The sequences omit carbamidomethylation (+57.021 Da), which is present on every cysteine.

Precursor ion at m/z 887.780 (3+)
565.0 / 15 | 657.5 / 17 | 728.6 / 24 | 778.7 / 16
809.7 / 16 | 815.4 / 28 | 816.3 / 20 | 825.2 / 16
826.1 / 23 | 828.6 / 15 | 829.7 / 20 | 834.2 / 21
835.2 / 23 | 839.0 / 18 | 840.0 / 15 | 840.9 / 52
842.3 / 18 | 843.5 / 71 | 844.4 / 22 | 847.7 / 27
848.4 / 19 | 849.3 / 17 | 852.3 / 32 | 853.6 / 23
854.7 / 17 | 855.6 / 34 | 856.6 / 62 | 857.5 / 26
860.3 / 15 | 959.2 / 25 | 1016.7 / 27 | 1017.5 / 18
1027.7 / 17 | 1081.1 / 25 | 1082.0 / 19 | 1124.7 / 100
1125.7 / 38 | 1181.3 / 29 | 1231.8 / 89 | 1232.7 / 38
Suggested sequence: AQTLSEDSATTTPMVTPSSVSPKPTK - 99%
Mods: none
Formula: C112H189N29O43S
Calculated mass: 2660.3215 Da
Share of listed intensity explained: 44%
Cleavages seen: 12 of 25
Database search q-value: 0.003
From protein: Uncharacterized protein (TCDM_08028, V5BD50)
Residues: 278-303
Protein's organism: Trypanosoma cruzi
Measured neutral mass: 2660.318 Da
Interpreted peaks: 657.5 y6; 843.5 y8; 1027.7 y10; 565.0 y11++; 728.6 y14++; 829.7 y16++; 959.2 y19++; 1016.7 y20++; 1081.1 y21++; 1124.7 y22++; 1181.3 y23++; 1231.8 y24++; 815.4 b8-NH3; 844.4 y8 M+1

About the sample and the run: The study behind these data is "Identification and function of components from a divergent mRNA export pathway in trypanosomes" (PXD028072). The sample originates from Trypanosoma cruzi Dm28c. Sample details: strain: Dm28c; treatment: pull-down bait TcSub2. Proteolytic enzyme: trypsin. The instrument was LTQ Orbitrap XL ETD. Fragments were measured at unit resolution, so match them within 0.5 m/z.